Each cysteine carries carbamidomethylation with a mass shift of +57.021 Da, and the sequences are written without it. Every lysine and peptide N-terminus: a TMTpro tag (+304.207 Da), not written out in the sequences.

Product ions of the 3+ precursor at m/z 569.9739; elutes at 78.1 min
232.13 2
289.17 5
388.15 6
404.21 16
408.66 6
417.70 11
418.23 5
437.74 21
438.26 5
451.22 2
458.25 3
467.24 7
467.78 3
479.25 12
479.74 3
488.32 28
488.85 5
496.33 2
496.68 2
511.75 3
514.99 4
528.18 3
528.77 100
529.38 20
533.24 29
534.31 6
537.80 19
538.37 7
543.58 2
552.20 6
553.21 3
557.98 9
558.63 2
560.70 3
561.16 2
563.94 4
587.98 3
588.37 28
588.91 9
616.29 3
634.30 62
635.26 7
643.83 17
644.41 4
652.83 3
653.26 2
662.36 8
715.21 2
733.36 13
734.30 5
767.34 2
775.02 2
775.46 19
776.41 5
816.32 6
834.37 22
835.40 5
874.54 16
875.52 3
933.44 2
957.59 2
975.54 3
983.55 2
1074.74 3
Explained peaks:
232.13: y2 +GR
289.17: y3 +G
404.21: y4 +D
533.24: y5 +E
634.30: y6 +T
733.36: y7 +V
834.37: y8 +T
417.70: y8++
933.44: y9 +V
467.24: y9++
662.36: b3 +IED
775.46: b4 +I
874.54: b5 +V
437.74: b5++
975.54: b6 +T
488.32: b6++
1074.74: b7 +V
537.80: b7++
588.37: b8++ +T
616.29: y6-H2O
529.38: b2-H2O
957.59: b6-H2O
479.25: b6-H2O++
528.77: b7-H2O++
643.83: b9-H2O++
534.31: y5 iso1
635.26: y6 iso1
734.30: y7 iso1
776.41: b4 iso1
835.40: y8 iso1
875.52: b5 iso1
Proposed peptides:
#1 IEDIVTVTEDGGR [high, 99%]
Backbone bonds with an ion: 9 of 12
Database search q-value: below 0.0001
Precursor neutral mass: 1706.900 Da

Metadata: The sample comes from Streptomyces formicae. Sample conditions: material: whole-cell biomass; medium: SFM agar; time: 5 days growth. Protease for the digest: trypsin. Fragmentation was carried out by CID, with Orbitrap Eclipse as the instrument. Fragments were measured at unit resolution, so match them within 0.5 m/z.